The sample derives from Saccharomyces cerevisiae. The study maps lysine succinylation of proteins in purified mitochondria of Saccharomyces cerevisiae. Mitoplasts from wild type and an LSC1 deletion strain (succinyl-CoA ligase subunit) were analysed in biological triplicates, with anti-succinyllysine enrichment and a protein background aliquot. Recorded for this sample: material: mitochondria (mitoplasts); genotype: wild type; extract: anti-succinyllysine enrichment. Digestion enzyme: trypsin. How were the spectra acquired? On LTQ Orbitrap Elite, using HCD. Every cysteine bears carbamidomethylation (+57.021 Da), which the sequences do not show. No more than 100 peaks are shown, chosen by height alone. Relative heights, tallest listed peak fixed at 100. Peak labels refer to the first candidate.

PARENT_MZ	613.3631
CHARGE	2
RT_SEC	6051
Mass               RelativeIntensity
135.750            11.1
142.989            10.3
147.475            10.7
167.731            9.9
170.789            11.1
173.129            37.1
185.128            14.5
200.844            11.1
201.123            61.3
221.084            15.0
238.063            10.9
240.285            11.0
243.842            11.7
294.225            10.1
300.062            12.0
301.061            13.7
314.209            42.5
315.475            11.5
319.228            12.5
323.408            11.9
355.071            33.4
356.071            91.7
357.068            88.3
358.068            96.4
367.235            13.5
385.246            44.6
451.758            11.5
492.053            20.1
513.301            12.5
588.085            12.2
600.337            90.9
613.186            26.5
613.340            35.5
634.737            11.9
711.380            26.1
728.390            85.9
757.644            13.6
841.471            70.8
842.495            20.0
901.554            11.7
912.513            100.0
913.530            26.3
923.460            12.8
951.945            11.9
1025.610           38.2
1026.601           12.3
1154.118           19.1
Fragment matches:
912.513 y8
600.337 y5
728.390 y6
841.471 y7
201.123 b2
385.246 b4
314.209 b3
1025.610 y9
173.129 a2
711.380 y6-NH3
185.128 int LA
367.235 b4-H2O
513.301 y9 2+
Interpretation: SLLALQGPKAK(succ)
Probability: 85%
Could also be: SLLALQGPK(succ)AK, probability 15%
The peaks do not settle the modification site.
Monoisotopic mass: 1224.7078 Da; Precursor error: +3.1 ppm; Bond coverage: 5 of 10; Source protein: Aminomethyltransferase, mitochondrial (GCV1, P48015); Position in protein: 162-172; Organism: Saccharomyces cerevisiae; Precursor neutral mass: 1224.712 Da